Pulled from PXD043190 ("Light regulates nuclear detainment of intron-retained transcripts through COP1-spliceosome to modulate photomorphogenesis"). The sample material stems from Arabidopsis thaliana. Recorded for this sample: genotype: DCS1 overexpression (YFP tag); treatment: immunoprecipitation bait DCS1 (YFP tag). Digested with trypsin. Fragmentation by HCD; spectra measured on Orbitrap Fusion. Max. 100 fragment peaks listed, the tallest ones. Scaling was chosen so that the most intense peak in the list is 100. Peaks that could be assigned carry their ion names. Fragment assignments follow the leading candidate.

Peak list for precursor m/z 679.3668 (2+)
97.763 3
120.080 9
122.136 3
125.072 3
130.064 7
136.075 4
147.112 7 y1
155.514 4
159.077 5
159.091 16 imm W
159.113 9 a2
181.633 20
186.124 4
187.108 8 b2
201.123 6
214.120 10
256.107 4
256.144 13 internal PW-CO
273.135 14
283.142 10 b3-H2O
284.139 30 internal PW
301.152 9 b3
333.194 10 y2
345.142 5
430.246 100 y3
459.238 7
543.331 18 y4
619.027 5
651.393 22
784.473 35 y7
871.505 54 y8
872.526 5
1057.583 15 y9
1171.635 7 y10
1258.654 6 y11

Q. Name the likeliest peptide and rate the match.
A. VSNWSGALLPWK, probability 0.99

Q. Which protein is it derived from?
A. ATP synthase subunit a, chloroplastic (atpI, P56758), residues 109 to 120.

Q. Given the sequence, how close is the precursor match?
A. Taking 679.3668 as the calculated m/z, the error equals 0.0 ppm.

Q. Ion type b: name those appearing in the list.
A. b2 and b3.

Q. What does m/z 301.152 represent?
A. m/z 301.152 corresponds to b3, i.e. the first 3 residues (VSN), charge 1+.